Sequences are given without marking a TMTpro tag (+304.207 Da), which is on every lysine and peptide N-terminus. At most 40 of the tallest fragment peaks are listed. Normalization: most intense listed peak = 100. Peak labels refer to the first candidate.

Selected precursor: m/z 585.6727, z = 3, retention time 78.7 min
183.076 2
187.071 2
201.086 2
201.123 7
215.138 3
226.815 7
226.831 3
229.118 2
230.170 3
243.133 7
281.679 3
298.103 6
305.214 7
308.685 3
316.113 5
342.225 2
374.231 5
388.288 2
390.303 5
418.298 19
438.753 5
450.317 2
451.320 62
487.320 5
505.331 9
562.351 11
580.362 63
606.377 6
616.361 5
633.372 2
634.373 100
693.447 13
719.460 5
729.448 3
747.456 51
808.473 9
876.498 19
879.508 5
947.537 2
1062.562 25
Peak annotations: y1 +K = 451.32, y2 +E = 580.36, y3 +L = 693.45, y4 +D = 808.47, y5 +A = 879.51, b1 +I = 418.30, b2 +S = 505.33, b3 +E = 634.37, b4 +I = 747.46, b5 +E = 876.50, b6 +A = 947.54, b7 +D = 1062.56, y2-H2O = 562.35, y2-H2O^2 = 281.68, b2-H2O = 487.32, b3-H2O = 616.36, b4-H2O = 729.45, a1 = 390.30, a3 = 606.38, a4 = 719.46, int(EA-H2O) = 183.08, int(AD) = 187.07, int(EA) = 201.09, int(DL-CO) = 201.12, int(EI-CO) = 215.14, int(DL) = 229.12, int(EI) = 243.13, int(EAD-H2O) = 298.10, int(EAD) = 316.11, whole tag = 305.21
First choice: ISEIEADLEK
Probability: 99%
Modified residues: only the fixed ones
Formula: C65[13C]14H133N13[15N]4O26
Monoisotopic mass: 1753.9959 Da
Share of listed intensity explained: 93%
Backbone bonds with an ion: 9 of 9
Measured neutral mass: 1753.996 Da
Residues whose order the peaks leave open: none

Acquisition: The sample was digested using trypsin. Instrument used: Orbitrap Fusion Lumos.